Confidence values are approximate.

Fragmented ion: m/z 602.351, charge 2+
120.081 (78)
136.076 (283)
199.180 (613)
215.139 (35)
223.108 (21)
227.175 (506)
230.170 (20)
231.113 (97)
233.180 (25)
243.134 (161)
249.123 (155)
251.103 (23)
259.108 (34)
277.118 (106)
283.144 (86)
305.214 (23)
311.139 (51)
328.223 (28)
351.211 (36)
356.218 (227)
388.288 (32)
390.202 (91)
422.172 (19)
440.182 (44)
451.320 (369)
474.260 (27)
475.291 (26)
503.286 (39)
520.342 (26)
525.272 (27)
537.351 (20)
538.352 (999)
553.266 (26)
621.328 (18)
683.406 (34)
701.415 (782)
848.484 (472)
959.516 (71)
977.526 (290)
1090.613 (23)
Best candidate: ILEFYSK[TMTpro] (secure)
PTMs: a TMTpro tag on K7; Intensity explained: 95%; Bond coverage: 6 of 6; Source protein: Protein O-GlcNAcase (Oga, Q9EQQ9); Order not fixed by the main ion series: none
Ions assigned:
immonium F 120.08
immonium Y 136.08
a2 199.18
internal LE-CO 215.14
internal YS-CO 223.11
b2 227.18
internal LE 243.13
internal EF-CO 249.12
internal YS 251.10
internal EF-H2O 259.11
internal EF 277.12
internal FY-CO 283.14
cleaved tag 305.21
internal FY 311.14
a3 328.22
b3 356.22
internal LEF 390.20
internal EFY-H2O 422.17
internal EFY 440.18
y1 451.32
a4 475.29
b4 503.29
y2-H2O 520.34
y2 538.35
internal LEFY 553.27
y3-H2O 683.41
y3 701.42
y4 848.48
y5-H2O 959.52
y5 977.53
y6 1090.61

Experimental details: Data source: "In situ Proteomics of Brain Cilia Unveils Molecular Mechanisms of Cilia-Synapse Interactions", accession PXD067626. Sample: Mus musculus. Experimental condition: extract: streptavidin-enriched biotinylated proteins; fraction: fraction 6. Protein digestion was performed with trypsin. Fragmented using HCD.